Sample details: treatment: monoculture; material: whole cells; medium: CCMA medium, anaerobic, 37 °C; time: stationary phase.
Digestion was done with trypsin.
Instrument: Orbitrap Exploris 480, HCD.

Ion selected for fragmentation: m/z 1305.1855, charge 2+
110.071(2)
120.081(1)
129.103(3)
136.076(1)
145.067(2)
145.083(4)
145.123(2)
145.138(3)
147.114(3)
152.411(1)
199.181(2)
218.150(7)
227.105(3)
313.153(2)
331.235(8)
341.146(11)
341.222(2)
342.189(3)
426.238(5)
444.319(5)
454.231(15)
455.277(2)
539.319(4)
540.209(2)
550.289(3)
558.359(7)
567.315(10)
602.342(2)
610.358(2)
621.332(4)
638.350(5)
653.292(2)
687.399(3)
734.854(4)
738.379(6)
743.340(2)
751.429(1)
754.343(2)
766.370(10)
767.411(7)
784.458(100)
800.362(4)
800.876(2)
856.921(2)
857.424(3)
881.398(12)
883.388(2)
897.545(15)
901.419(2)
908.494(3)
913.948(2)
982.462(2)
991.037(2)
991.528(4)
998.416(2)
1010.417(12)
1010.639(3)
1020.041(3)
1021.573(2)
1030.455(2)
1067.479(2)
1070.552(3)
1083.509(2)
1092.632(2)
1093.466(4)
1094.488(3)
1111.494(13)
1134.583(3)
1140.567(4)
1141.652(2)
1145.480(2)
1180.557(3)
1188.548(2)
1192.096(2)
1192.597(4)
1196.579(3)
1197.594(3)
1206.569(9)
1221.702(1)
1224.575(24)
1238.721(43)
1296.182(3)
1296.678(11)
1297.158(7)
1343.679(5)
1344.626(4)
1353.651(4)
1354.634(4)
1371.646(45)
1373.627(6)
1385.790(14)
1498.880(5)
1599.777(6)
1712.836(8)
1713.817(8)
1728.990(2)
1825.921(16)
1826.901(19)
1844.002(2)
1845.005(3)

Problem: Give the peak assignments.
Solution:
147.114 y1 +K
218.150 y2 +A
331.235 y3 +L
444.319 y4 +L
558.359 y5 +N
687.399 y6 +E
784.458 y7 +P
897.545 y8 +I
1010.639 y9 +L
1141.652 y10 +M
1238.721 y11 +P
1385.790 y12 +F
1498.880 y13 +L
1728.990 y15 +ET
1844.002 y16 +D
991.037 y17 2+ +H
1134.583 y20 2+ +ETG
1192.096 y21 2+ +D
766.370 b7
881.398 b8 +D
1111.494 b10 +ET
1224.575 b11 +L
1371.646 b12 +F
734.854 b13 2+ +P
800.362 b14 2+ +M
1712.836 b15 +L
856.921 b15 2+
1825.921 b16 +I
1083.509 b19 2+ +PEN
129.103 y1-H2O
1221.702 y11-NH3
1093.466 b10-H2O
1206.569 b11-H2O
1353.651 b12-H2O
199.181 a2
738.379 a7
1196.579 a11
1296.182 p-H2O 2+
1296.678 p-NH3 2+
227.105 PE internal
341.146 PEN internal
341.222 NLL internal
454.231 IPEN internal
567.315 PENLL internal
638.350 PENLLA internal
110.071 imm H
120.081 imm F
857.424 b15 2+ 13C
1192.597 y21 2+ 13C
1845.005 y16 13C

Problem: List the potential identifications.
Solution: LLDETGHDETLFPMLIPENLLAK (confident)

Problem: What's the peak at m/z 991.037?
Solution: At m/z 991.037: y17 2+, corresponding to the last 17 residues (HDETLFPMLIPENLLAK), charge 2+.

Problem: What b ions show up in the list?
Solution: b7, b8, b10, b11, b12, b13, b14, b15, b16 and b19.